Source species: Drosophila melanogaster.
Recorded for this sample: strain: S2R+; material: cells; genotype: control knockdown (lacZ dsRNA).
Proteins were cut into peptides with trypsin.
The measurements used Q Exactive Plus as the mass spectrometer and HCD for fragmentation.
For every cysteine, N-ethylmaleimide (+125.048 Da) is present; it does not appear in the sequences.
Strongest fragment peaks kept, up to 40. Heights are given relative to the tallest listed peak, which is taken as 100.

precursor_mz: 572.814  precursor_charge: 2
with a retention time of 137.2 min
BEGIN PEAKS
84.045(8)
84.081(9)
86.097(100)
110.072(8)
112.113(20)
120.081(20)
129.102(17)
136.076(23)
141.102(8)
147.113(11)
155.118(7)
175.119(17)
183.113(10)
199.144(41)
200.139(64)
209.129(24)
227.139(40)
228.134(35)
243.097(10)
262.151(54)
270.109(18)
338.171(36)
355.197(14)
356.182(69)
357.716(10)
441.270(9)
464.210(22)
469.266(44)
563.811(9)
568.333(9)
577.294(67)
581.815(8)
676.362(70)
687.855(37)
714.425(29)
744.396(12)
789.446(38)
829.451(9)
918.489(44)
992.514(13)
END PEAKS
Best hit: [+26.0157]-LSELVLSDSR (fairly confident, 90%)
Modifications: an acetaldehyde adduct on the N-terminus; Explained intensity: 66%; Bonds covered: 7 of 9; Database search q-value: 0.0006; Protein: Vinculin (Vinc, O46037); Protein's organism: Drosophila melanogaster
Peak annotations:
y1	175.119
y2	262.151
y4	464.210
y5	577.294
y6	676.362
y7	789.446
y8	918.489
b2	227.139
b3	356.182
b4	469.266
b5	568.333
b2-H2O	209.129
b3-H2O	338.171
a1	112.113
a2	199.144
a4	441.270
precursor-H2O 2+	563.811
Imm-E-H2O	84.045
Imm-L/I	86.097